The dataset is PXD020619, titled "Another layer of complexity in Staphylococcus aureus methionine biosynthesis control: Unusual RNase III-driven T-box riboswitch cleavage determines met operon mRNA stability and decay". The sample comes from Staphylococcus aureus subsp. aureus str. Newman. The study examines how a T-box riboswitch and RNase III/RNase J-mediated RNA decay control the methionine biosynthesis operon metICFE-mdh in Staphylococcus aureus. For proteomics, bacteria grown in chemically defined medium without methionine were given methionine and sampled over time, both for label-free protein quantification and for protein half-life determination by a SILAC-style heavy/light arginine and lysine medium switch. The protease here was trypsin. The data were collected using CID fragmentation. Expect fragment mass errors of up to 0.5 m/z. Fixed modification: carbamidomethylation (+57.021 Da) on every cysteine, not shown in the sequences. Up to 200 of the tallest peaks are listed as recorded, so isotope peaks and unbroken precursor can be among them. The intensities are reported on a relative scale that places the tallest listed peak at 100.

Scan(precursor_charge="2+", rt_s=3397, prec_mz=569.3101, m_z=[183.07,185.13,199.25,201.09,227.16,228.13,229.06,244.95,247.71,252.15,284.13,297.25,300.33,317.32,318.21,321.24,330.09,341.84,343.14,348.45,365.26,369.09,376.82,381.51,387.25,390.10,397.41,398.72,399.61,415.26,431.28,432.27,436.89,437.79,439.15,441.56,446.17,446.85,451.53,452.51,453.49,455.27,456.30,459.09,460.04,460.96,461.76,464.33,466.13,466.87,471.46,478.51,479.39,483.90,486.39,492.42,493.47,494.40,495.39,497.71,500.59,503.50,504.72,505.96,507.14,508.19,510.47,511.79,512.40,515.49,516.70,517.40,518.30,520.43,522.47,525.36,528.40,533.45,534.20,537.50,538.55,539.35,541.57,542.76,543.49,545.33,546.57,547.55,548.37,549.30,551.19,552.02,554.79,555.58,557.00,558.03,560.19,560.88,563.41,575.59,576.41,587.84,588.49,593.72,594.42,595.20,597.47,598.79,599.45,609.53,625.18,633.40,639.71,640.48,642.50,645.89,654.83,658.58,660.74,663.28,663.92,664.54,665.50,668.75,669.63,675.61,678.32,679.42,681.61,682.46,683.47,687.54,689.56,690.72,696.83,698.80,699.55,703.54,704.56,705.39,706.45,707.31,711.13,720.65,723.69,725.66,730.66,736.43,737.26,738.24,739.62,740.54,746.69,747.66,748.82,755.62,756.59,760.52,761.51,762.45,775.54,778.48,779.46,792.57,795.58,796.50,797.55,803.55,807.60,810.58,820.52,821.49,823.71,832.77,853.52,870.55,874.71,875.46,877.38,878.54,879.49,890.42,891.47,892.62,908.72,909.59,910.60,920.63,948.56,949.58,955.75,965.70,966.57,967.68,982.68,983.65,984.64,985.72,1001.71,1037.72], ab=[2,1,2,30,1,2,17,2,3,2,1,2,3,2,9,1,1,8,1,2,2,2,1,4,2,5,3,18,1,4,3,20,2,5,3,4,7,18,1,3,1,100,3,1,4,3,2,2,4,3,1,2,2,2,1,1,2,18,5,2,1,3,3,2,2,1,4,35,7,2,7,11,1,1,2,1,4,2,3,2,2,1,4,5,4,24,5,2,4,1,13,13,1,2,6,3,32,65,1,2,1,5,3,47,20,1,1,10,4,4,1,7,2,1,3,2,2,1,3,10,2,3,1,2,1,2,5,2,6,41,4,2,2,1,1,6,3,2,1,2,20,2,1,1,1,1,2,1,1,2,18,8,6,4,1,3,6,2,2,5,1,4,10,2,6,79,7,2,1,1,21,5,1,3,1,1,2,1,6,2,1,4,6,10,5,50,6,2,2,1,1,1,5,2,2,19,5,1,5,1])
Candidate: DIINHLNYK[Label:13C(6)15N(2)]
Match confidence: confident
Theoretical neutral mass: 1136.6070 Da
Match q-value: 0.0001
Protein: Transcriptional regulator SarA (sarA, A6QES8)
Taxon: Staphylococcus aureus
Residues whose order the peaks leave open: none
Labelled peaks: 201.09 [a2], 229.06 [b2], 318.21 [y2], 341.84 [y5^2], 398.72 [y6^2], 415.26 [y3-17], 432.27 [y3], 455.27 [y7^2], 511.79 [y8^2], 528.40 [y4-17], 545.33 [y4], 560.19 [precursor-18^2], 682.46 [y5], 683.47 [y5 13C], 706.45 [b6], 707.31 [b6 13C], 779.46 [y6-17], 796.50 [y6], 797.55 [y6 13C], 820.52 [b7], 821.49 [b7 13C], 892.62 [y7-17], 909.59 [y7], 910.60 [y7 13C], 966.57 [b8-17], 967.68 [b8-17 13C], 983.65 [b8], 984.64 [b8 13C]